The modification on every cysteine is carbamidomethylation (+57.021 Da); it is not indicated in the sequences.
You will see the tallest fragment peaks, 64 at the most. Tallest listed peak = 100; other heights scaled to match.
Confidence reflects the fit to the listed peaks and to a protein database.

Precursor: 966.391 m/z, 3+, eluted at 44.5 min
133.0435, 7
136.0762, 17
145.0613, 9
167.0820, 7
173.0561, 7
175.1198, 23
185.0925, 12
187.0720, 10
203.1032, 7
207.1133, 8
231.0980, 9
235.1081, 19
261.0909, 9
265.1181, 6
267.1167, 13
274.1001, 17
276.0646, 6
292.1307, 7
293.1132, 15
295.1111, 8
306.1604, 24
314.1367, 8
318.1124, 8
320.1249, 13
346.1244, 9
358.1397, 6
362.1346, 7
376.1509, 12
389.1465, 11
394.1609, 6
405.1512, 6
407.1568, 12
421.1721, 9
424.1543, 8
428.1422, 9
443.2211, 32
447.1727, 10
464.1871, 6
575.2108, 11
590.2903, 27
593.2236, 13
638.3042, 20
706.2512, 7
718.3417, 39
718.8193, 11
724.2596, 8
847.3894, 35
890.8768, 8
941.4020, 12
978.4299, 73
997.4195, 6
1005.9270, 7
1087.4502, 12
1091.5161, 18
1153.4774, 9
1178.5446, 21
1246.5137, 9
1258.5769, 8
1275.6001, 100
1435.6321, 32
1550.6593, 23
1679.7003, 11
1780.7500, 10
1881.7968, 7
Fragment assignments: 175.12 = y1 +R, 306.16 = y2 +M, 443.22 = y3 +H, 590.29 = y4 +F, 718.34 = y5 +Q, 847.39 = y6 +E, 978.43 = y7 +M, 1091.52 = y8 +I, 1178.54 = y9 +S, 1275.60 = y10 +P, 638.30 = y10++, 1435.63 = y11 +C, 1550.66 = y12 +D, 1679.70 = y13 +E, 1780.75 = y14 +T, 890.88 = y14++, 1881.80 = y15 +T, 941.40 = y15++, 1005.93 = y16++ +E, 1087.45 = y17++ +Y, 173.06 = b2 +GD, 320.12 = b3 +F, 407.16 = b4 +S, 593.22 = b6 +GQ(+0.98), 724.26 = b7 +M, 1258.58 = y10-NH3, 997.42 = y16-NH3++, 389.15 = b4-H2O, 575.21 = b6-H2O, 706.25 = b7-H2O, 145.06 = a2, 292.13 = a3, 167.08 = int(PS-H2O), 185.09 = int(PS), 187.07 = int(GQ(+0.98)), 203.10 = int(TT), 207.11 = int(FS-CO), 231.10 = int(ET), 235.11 = int(FS), 261.09 = int(Q(+0.98)M), 265.12 = int(YE-CO), 267.12 = int(MY-CO), 276.06 = int(DC), 293.11 = int(YE), 295.11 = int(MY), 318.11 = int(GQ(+0.98)M), 346.12 = int(TED), 376.15 = int(YET-H2O), 394.16 = int(YET), 421.17 = int(FSGQ(+0.98)), 424.15 = int(Q(+0.98)MY), 447.17 = int(TTED), 133.04 = immonium C(cam), 136.08 = immonium Y
Interpretation: GDFSGQ(+0.98)MYETTEDCPSIMEQFHMR
Estimated confidence: near certain
Molecular formula: C121H177N31O44S4; Monoisotopic mass: 2896.1449 Da; Share of listed intensity explained: 91%; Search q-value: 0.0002; Order taken from the database: G1-D2, G5-Q6

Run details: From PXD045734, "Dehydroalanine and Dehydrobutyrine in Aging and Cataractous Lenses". Sample origin: Homo sapiens. Sample details: material: lens fiber cells; extract: urea-insoluble fraction; lens region: outer nucleus. The digesting enzyme was trypsin. Instrument used: Q Exactive. Fragmentation used: HCD.